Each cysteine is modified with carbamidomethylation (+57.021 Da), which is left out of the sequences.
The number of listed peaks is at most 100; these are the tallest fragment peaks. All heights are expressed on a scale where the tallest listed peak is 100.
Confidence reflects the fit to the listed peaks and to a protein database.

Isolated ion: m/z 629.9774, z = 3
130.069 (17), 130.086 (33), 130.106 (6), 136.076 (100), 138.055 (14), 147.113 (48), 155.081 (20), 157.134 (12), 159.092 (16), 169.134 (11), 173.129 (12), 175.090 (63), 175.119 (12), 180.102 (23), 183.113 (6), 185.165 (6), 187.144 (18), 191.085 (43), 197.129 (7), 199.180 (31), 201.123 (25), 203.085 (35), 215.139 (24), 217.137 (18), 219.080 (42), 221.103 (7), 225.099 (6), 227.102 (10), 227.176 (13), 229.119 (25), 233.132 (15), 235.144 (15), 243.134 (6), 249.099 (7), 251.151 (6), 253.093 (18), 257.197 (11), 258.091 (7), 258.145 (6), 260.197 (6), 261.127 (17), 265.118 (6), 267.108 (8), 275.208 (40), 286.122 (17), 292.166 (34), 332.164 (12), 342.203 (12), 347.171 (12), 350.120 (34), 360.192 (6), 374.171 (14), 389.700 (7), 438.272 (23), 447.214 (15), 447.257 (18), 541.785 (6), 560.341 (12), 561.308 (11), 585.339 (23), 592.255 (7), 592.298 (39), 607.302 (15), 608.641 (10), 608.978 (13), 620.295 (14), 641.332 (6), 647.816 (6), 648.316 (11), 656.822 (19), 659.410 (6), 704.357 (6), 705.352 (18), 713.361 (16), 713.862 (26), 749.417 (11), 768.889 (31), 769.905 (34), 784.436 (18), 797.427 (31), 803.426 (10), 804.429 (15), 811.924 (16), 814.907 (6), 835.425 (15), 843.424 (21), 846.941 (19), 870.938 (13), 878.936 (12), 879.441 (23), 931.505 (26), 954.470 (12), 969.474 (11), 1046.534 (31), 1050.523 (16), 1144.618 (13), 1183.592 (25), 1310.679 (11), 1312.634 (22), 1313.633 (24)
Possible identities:
- M[Oxidation]AMLLEHDFAQFYKK [65%]
- MAM[Oxidation]LLEHDFAQFYKK [30%]
Positional isomers that this scan does not fully resolve.
Protein match: Rubrerythrin diiron-binding domain-containing protein (COPRO5265_1139, B5Y9K0); Protein's organism: Coprothermobacter proteolyticus
Assignments (best match):
130.086: y1-NH3
136.076: imm Y
147.113: y1
155.081: b2-CH4SO
191.085: a2
219.080: b2
257.197: y2-H2O
275.208: y2
286.122: b3-CH4SO
347.171: internal FAQ
350.120: b3
438.272: y3
585.339: y4
592.298: y9(2+)
608.641: prec-CH4SO(3+)
608.978: prec-CH4SO(3+) iso1
641.332: b6-CH4SO
647.816: y10-H2O(2+)
656.822: y10(2+)
704.357: y11-H2O(2+)
713.361: y11(2+)
713.862: y11(2+) iso1
769.905: y12(2+)
784.436: y6
835.425: y13(2+)
870.938: y14(2+)
931.505: y7
1046.534: y8
1183.592: y9
1312.634: y10
1313.633: y10 iso1

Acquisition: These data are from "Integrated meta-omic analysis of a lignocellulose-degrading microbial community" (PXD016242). Recorded for this sample: organism: SEM1b microbial consortium (Ruminiclostridium thermocellum, Coprothermobacter proteolyticus, Methanothermobacter thermautotrophicus and others); material: cells from culture; medium: spruce cellulose medium; time: 13 h. The digest was prepared with trypsin. Fragment spectra were generated by HCD and measured on Q Exactive.